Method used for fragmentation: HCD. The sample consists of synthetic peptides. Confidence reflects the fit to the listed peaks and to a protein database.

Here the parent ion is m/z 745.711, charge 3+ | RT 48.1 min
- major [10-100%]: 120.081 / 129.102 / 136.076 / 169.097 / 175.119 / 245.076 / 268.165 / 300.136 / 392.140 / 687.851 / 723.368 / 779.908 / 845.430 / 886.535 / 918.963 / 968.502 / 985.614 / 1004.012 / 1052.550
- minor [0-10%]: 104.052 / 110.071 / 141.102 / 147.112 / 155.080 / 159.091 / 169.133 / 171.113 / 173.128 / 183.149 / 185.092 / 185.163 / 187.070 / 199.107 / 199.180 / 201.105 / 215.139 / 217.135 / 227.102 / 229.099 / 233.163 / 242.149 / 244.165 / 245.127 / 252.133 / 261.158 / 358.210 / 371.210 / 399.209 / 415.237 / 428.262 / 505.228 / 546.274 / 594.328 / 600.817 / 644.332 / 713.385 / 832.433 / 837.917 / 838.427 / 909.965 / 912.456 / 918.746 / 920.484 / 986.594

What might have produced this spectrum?
MPAVFMLASSSALQC[Carbamidomethyl]GRGVPR 99%

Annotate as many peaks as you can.
- 918.963: y17++
- 845.430: y16++
- 723.368: y14++
- 779.908: y15++
- 300.136: b3
- 968.502: y18++
- 1004.012: y19++
- 120.081: immonium F
- 1052.550: y20++
- 169.097: int(PA)
- 268.165: int(PAV)
- 687.851: y13++
- 175.119: y1
- 399.209: b4
- 546.274: b5
- 371.210: a4
- 644.332: y12++
- 415.237: int(PAVF)
- 229.099: b2
- 600.817: y11++
- 201.105: a2
- 171.113: int(AV)
- 428.262: y4
- 104.052: immonium M
- 912.456: y8-NH3
- 909.965: y17-H2O++
- 141.102: int(PA-CO)
- 242.149: int(LQ)

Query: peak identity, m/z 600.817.
The ion y11++ accounts for m/z 600.817: the last 11 residues (SALQCGRGVPR), charge 2+.